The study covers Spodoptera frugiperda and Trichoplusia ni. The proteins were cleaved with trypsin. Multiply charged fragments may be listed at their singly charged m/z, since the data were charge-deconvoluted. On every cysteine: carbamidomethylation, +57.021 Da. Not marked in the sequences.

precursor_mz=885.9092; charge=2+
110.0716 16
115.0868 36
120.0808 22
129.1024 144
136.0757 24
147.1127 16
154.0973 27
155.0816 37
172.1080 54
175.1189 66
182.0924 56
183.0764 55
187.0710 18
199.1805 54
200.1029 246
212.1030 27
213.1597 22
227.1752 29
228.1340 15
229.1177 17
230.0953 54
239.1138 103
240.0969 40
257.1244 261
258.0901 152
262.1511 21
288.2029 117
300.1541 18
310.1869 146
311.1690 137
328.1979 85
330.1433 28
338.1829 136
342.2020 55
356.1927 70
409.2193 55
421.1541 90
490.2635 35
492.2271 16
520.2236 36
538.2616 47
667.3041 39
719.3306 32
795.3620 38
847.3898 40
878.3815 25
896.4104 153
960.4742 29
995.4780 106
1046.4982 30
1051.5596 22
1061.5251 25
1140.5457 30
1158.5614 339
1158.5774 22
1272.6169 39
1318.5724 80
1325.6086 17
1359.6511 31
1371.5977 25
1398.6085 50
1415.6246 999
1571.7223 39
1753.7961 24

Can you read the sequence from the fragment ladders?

The precursor ion (m/z 885.9092, charge 2+) has a neutral mass of 1769.804 Da.

y fragments, read from the C-terminus, starting with one water and one proton (19.018):
y1 175.1189: +156.1011 = R
y2 262.1511: +87.0322 = S
y3 409.2193: +147.0682 = F
y4 538.2616: +129.0423 = E
y5 667.3041: +129.0425 = E
y6 795.3620: +128.0579 = Q
y7 896.4104: +101.0484 = T
y8 995.4780: +99.0676 = V
y10 1318.5724: +323.0944 = a gap that could be C(+57.02) + Y
y11 1415.6246: +97.0522 = P
y ion 1571.7223: +156.0977 = a gap that could be R, or G + V
Intact peptide (MH+) less the final y ion: 199.09 = a gap that could be A + Q

b ladder (N-terminus first), start = proton (1.007):
b2 200.1029: +199.0956 = a gap that could be A + Q
b3 257.1244: +57.0215 = G
b4 356.1927: +99.0683 = V

Combined: (199.0956 Da)GVP(323.0944 Da)VTQEEFSR. These steps give only the mass of each gap.

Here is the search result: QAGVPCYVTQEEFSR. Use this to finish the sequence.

Gap 199.0956 -> QA (199.096)
Gap 323.0944 -> C[+57.0215]Y (323.094)
Calculated mass 1769.804 Da; observed 1769.804 Da.

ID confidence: 99%
Interpreted peaks: y11 at 1415.6246; b3 at 257.1244; b2 at 200.1029; y7 at 896.4104; internal PC at 258.0901; b4-18 at 338.1829; y8 at 995.4780; b3-18 at 239.1138; internal PCY at 421.1541; a4 at 328.1979; y10 at 1318.5724; b4 at 356.1927; y1 at 175.1189; b2-18 at 182.0924; b2-17 at 183.0764; y3 at 409.2193; a2 at 172.1080; internal PC-28 at 230.0953; y11-17 at 1398.6085; y4 at 538.2616; b3-17 at 240.0969; y5 at 667.3041; y13 at 1571.7223; y6 at 795.3620; internal VPCY at 520.2236; imm. Y at 136.0757; imm. F at 120.0808; y2 at 262.1511; internal AGV at 228.1340